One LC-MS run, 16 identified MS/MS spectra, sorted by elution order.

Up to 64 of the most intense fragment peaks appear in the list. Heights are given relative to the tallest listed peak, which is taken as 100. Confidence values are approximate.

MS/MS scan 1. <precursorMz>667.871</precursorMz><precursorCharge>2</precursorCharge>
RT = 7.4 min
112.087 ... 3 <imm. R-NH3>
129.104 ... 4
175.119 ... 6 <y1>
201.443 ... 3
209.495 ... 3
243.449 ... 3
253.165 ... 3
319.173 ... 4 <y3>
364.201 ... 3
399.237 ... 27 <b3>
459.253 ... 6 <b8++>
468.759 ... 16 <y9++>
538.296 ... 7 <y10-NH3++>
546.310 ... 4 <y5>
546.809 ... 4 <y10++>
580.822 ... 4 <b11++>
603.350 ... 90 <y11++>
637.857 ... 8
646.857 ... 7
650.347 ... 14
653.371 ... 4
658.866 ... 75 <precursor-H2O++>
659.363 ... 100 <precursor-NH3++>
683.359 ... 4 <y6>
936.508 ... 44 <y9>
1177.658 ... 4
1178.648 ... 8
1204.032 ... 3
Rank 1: ELRPGVHQVSGR, very high, 99%
Modified residues: none
Formula: C56H95N21O17
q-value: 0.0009

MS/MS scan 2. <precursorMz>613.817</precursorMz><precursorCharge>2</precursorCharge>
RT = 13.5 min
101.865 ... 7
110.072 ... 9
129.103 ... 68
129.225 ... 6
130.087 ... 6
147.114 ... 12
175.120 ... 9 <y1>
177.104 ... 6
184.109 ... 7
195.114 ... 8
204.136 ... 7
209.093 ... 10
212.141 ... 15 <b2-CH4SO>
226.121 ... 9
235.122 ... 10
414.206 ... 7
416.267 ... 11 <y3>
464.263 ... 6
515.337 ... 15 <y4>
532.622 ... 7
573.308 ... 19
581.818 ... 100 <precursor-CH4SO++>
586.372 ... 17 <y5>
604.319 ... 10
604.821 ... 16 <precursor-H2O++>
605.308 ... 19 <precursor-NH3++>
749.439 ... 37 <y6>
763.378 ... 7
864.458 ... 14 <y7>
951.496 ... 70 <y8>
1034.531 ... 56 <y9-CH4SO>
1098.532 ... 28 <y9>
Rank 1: KM[Oxidation]SDYAVQLR, very high, 99%
Modified residues: oxidation on M2
Formula: C52H87N15O17S
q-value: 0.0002

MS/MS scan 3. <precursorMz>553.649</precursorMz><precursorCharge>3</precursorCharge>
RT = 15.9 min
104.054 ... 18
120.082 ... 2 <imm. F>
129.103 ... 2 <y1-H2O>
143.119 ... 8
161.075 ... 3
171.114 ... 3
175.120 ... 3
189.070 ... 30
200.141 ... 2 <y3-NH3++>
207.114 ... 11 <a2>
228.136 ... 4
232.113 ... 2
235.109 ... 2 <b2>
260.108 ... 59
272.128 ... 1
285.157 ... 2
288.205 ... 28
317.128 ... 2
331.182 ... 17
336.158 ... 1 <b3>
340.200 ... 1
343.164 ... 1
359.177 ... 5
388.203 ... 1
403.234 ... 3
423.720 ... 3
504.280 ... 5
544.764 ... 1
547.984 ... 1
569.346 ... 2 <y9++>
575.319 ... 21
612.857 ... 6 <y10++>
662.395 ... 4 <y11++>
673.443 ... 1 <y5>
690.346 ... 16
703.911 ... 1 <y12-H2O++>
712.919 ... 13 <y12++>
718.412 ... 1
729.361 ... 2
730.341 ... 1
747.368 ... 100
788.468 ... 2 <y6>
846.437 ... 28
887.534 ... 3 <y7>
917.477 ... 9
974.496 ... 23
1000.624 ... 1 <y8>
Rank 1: SFTVSHIVDKERIK, high, 90%
Modified residues: none
Formula: C74H123N21O22
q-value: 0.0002
Probable second peptide in the scan: MGAVGDATDIR (2+, m/z 553.27): 175.12: y1; 189.07: b2; 260.11: b3; 288.21: y2; 359.18: b4; 403.23: y3; 504.28: y4; 575.32: y5; 690.35: y6; 747.37: y7; 846.44: y8; 917.48: y9; 974.50: y10

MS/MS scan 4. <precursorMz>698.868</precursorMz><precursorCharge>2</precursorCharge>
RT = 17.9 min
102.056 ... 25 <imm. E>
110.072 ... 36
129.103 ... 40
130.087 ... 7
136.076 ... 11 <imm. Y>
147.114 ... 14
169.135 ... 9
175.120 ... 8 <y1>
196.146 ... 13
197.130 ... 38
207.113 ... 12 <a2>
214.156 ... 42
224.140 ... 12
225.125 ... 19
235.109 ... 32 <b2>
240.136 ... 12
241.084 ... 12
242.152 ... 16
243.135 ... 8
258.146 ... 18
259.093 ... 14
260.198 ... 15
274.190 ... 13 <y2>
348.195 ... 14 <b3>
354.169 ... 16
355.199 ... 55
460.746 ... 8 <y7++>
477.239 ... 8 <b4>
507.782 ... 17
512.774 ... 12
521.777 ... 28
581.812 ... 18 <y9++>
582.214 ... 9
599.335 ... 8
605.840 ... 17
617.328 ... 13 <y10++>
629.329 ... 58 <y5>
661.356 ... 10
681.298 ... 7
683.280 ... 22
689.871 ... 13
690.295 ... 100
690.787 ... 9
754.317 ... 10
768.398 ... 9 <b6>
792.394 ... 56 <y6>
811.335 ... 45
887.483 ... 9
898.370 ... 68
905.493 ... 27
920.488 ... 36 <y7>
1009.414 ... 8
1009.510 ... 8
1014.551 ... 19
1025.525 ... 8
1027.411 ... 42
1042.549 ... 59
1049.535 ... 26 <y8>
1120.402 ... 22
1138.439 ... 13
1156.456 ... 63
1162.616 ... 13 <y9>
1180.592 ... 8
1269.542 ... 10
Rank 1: YALEKYPEEVR, high, 90%
Modified residues: none
Formula: C64H97N15O20
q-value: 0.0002

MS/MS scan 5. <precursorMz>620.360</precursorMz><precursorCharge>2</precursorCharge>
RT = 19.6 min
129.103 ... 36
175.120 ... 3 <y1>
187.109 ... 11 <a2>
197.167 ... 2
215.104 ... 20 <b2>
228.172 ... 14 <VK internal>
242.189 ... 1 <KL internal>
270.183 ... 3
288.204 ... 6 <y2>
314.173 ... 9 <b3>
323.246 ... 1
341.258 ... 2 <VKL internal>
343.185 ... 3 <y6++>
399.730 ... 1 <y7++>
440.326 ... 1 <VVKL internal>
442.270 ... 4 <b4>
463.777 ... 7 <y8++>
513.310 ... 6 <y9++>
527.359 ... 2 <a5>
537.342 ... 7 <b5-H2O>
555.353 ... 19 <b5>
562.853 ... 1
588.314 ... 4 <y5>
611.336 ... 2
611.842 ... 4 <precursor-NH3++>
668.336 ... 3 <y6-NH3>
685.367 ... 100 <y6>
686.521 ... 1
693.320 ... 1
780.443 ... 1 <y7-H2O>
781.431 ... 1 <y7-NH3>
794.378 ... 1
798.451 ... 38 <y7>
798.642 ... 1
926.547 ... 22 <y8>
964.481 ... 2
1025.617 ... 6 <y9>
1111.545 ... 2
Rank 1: DVVKLPGNEIR, very high, 99%
Modified residues: none
Formula: C54H94N16O17
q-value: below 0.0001

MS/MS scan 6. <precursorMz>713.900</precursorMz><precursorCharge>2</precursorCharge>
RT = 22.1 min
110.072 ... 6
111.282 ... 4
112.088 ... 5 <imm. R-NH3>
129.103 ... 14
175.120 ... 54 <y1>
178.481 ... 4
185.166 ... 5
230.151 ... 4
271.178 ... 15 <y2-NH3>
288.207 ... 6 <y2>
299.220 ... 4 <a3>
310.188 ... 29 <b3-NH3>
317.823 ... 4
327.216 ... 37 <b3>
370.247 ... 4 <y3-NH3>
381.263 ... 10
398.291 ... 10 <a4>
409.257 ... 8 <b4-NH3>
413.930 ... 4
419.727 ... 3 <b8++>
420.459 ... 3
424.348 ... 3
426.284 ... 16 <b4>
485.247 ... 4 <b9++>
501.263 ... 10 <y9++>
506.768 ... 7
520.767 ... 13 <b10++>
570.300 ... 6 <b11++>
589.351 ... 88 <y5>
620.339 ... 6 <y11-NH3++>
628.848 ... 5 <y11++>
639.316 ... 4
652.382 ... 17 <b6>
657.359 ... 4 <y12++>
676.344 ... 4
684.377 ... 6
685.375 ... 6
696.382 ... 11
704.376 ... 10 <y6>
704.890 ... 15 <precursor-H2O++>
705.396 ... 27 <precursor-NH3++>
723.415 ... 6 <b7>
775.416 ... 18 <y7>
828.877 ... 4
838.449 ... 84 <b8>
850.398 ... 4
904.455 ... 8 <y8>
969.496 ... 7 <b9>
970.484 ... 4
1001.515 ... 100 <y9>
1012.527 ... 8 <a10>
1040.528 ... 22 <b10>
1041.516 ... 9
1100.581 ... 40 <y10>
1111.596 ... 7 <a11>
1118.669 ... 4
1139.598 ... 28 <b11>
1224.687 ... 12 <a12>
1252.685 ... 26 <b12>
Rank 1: LGRVPEADMAVIR, very high, 99%
Modified residues: none
Formula: C61H107N19O18S
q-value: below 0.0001

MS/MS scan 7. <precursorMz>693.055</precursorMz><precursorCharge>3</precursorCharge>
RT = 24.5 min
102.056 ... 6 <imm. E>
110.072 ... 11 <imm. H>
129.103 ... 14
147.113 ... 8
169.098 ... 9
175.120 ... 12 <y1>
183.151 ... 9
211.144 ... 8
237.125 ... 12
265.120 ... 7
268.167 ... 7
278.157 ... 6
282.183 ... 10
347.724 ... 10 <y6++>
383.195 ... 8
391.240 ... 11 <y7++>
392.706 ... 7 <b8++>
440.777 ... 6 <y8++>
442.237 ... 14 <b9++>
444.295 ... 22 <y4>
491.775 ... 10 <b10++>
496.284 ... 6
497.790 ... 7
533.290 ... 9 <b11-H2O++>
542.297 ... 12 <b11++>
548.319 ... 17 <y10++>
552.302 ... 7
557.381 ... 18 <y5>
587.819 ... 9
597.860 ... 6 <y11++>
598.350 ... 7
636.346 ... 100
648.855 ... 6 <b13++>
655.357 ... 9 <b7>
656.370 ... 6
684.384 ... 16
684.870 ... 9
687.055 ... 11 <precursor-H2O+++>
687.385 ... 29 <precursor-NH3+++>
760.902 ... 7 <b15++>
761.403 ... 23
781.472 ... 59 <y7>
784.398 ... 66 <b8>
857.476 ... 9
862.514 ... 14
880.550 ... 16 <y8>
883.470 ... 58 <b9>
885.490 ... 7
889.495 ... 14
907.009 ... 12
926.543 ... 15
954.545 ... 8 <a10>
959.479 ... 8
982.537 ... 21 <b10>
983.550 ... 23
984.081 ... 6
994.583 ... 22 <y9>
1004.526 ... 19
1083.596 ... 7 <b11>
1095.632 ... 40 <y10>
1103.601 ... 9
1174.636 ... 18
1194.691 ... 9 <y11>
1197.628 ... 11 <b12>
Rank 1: RIEAAGGEVVTNVSHIGLVR, high, 90%
Modified residues: none
Formula: C89H153N29O28
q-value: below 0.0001

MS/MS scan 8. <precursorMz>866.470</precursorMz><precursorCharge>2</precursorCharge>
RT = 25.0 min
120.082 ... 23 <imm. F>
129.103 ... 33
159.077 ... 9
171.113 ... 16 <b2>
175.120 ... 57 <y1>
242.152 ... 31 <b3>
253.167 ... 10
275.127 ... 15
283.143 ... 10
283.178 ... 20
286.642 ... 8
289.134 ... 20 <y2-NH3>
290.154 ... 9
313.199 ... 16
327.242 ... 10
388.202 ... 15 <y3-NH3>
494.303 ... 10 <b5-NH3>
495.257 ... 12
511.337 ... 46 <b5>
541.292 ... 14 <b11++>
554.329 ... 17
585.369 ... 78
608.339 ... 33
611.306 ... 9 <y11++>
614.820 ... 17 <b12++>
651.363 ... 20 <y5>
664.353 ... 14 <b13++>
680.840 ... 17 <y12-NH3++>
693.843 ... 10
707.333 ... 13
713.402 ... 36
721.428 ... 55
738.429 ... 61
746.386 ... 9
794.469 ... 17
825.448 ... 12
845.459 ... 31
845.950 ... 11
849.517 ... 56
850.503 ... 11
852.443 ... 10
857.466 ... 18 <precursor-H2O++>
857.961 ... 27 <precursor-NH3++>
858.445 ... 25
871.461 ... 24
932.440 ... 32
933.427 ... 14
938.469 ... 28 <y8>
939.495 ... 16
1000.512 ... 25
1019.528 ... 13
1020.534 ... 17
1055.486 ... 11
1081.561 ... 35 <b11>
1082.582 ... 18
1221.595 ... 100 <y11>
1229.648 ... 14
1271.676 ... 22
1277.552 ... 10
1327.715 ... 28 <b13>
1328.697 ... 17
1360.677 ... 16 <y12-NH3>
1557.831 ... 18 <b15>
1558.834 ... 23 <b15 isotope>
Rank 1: VAAIRPGESAEFVVMR, very high, 99%
Modified residues: none
Formula: C76H126N22O22S
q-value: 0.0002
Probable second peptide in the scan: HHPFTSPQPGQLGTLESAPGEALAR (3+, m/z 866.78): 275.13: b2; 707.33: b6; 713.40: y7; 871.46: y9; 932.44: b8; 1000.51: y10

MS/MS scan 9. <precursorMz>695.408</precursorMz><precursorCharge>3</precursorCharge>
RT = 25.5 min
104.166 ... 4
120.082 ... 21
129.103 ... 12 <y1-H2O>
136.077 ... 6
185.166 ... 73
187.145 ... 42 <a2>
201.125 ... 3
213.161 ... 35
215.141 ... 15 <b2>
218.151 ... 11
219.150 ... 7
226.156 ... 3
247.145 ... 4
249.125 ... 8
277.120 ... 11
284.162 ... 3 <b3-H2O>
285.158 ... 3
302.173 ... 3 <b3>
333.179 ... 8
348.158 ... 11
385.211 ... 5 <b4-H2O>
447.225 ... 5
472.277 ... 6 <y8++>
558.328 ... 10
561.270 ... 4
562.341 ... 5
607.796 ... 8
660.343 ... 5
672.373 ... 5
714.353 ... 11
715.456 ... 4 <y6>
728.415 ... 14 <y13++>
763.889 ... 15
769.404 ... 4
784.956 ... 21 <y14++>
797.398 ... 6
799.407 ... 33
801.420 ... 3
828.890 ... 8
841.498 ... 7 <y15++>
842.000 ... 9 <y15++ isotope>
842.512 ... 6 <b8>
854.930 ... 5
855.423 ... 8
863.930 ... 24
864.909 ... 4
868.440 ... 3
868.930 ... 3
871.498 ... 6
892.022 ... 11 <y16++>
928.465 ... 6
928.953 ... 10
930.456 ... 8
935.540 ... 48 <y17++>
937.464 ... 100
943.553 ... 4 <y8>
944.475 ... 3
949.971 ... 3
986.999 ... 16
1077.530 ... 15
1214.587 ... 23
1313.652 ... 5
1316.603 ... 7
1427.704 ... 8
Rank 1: TLSTLIGRPTTPMAEVIRK, high, 90%
Modified residues: none
Formula: C91H162N26O27S
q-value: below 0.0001
Probable second peptide in the scan: IVFEAVNVHFEENPKDAK (3+, m/z 696.03): 213.16: b2; 218.15: y2; 333.18: y3; 558.33: y5; 672.37: y6; 801.42: y7; 930.46: y8; 1077.53: y9; 1214.59: y10; 1313.65: y11; 1427.70: y12

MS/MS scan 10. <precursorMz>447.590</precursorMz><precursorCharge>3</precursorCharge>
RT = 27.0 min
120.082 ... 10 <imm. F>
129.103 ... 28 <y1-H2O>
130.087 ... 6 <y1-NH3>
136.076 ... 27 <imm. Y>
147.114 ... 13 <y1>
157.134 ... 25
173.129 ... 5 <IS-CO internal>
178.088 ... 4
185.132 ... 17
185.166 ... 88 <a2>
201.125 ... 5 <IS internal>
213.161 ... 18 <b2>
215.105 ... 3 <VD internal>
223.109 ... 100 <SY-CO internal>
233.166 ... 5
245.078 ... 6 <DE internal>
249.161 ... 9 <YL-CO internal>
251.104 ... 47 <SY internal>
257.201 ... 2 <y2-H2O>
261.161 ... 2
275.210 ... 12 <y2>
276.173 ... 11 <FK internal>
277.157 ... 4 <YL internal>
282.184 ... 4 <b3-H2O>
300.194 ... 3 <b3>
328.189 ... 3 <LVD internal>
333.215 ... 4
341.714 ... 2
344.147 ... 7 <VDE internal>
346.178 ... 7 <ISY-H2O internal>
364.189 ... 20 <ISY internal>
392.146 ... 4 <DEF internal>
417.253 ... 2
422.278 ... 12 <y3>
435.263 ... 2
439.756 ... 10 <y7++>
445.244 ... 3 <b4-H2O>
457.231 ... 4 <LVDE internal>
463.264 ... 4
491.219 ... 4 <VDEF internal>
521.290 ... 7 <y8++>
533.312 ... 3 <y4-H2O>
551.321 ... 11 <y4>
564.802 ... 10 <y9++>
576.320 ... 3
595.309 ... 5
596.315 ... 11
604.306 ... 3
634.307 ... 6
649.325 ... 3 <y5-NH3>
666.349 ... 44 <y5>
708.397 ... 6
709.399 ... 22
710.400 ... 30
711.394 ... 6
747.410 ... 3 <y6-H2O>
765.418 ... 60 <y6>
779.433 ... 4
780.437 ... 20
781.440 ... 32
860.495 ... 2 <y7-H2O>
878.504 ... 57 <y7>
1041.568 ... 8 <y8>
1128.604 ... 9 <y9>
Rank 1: VISYLVDEFKK, very high, 99%
Modified residues: none
Formula: C64H101N13O18
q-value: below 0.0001
Probable second peptide in the scan: IALFDSVK (2+, m/z 446.76): 333.22: y3; 595.31: y5; 708.40: y6; 779.43: y7

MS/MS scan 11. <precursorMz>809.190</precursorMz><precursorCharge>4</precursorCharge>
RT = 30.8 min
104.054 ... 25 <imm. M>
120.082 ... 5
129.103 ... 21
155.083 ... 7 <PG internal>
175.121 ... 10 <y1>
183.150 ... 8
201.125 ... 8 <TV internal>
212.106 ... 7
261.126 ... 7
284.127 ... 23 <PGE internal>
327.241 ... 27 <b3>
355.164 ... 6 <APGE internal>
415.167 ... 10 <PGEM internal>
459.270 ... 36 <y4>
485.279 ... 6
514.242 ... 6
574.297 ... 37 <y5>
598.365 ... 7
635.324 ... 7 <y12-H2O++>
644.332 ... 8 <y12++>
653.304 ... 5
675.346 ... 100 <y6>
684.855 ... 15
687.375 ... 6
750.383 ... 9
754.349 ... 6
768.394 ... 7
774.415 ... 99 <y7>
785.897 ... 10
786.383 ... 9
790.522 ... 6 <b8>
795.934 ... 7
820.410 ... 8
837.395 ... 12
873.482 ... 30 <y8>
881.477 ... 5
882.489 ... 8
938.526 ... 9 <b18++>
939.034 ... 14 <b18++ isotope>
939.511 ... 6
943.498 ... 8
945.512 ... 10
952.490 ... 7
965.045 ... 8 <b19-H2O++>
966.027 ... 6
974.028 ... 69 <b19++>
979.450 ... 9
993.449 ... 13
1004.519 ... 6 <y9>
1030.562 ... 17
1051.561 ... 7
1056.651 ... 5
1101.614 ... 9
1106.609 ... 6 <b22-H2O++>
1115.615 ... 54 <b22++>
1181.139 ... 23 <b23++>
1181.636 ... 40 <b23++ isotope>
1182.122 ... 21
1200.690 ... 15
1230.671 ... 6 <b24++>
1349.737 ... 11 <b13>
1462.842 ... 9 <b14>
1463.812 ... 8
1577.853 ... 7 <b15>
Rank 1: KVVPGPIVDDETVIDKGLAPGEMVVTDGQVR, high, 90%
Modified residues: none
Formula: C141H237N37O47S
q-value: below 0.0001

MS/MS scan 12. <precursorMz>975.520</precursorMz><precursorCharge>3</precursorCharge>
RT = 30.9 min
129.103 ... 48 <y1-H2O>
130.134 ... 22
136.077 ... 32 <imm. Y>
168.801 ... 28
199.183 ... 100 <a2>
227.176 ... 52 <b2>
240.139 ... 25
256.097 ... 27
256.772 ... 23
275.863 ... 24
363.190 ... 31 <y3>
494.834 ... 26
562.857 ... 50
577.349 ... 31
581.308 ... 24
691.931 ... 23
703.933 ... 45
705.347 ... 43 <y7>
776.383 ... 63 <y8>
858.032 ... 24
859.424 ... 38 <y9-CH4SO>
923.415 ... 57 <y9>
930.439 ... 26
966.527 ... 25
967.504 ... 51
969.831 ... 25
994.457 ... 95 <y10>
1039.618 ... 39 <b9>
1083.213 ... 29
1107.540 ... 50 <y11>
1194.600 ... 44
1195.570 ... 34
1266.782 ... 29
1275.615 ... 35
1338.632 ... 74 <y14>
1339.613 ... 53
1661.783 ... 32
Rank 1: LIEKEKVQAIIGTYGSSLAM[Oxidation]AGGEVSEK, high, 90%
Modified residues: oxidation on M20
Formula: C127H214N32O44S
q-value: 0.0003

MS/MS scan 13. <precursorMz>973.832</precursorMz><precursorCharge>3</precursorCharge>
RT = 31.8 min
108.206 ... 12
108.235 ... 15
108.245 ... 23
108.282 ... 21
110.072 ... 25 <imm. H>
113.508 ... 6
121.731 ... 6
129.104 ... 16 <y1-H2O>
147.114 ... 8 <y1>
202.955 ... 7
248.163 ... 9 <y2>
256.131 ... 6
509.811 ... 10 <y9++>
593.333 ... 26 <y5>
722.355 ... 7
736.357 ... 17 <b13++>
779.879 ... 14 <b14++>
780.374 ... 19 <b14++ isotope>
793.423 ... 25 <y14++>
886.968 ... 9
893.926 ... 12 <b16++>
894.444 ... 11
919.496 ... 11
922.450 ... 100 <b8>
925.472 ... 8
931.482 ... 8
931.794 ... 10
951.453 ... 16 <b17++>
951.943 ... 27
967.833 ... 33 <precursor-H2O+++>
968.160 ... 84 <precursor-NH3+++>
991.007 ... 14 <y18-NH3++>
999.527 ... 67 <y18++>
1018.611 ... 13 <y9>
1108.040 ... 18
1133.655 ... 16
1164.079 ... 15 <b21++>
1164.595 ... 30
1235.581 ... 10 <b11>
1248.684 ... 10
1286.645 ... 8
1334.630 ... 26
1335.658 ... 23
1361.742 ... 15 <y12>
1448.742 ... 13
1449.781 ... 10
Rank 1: RFAEVGFDPESVHSLDDVGRIPFTTK, high, 90%
Modified residues: none
Formula: C131H199N35O41
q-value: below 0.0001

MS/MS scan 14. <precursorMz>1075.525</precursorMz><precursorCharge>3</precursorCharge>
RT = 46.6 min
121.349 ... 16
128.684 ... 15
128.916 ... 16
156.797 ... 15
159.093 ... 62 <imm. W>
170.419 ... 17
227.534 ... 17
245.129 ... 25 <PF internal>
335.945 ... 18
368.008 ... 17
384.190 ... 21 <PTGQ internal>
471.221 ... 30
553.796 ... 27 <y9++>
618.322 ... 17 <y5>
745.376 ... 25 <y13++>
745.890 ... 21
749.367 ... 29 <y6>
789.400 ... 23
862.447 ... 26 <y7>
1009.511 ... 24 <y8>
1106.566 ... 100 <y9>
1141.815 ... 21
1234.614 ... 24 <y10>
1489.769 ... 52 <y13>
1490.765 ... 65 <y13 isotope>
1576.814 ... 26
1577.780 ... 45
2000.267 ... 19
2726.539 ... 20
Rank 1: EVGYDNVGTWEWIVSPTGQPFLMEVNTR, high, 90%
Modified residues: none
Formula: C146H214N36O45S
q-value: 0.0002

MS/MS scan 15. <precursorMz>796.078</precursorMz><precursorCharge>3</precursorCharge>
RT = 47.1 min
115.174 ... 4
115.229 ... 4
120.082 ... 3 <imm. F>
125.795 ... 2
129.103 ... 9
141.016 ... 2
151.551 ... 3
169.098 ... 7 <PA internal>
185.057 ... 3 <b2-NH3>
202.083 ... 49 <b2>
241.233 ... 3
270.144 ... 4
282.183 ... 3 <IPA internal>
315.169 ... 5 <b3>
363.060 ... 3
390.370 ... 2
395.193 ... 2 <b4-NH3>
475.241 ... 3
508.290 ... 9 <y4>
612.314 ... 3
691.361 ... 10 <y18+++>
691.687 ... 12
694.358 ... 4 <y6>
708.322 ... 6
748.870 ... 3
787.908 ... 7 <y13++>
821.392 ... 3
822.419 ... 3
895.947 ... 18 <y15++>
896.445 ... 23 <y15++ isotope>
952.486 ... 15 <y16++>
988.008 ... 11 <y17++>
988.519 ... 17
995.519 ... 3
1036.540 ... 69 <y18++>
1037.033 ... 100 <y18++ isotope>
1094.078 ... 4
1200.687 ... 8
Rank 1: SNIPAISEYIFSRVDADFVSR, high, 90%
Modified residues: none
Formula: C107H164N28O34
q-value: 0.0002

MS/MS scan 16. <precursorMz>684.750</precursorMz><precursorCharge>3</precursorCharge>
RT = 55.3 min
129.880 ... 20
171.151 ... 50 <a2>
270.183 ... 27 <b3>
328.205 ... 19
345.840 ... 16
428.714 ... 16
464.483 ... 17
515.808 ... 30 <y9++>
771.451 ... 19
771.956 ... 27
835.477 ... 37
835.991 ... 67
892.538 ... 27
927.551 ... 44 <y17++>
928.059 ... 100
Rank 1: VVAIQALVLDVTESVLARR, high, 90%
Modified residues: none
Formula: C91H162N26O27
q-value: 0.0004

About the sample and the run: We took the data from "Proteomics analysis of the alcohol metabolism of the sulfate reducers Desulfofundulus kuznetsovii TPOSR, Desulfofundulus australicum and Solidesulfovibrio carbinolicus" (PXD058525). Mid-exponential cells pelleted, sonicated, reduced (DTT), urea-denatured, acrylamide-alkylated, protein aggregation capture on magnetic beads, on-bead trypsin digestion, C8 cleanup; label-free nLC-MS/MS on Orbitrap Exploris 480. Sample details: material: cells; genotype: wild type; treatment: electron donor: ethanol; dose: 20 mM; medium: sulfate basal medium with cobalt and vitamin B12; time: mid-exponential phase. The enzyme used for digestion was trypsin. Instrument = Orbitrap Exploris 480; fragmentation = HCD.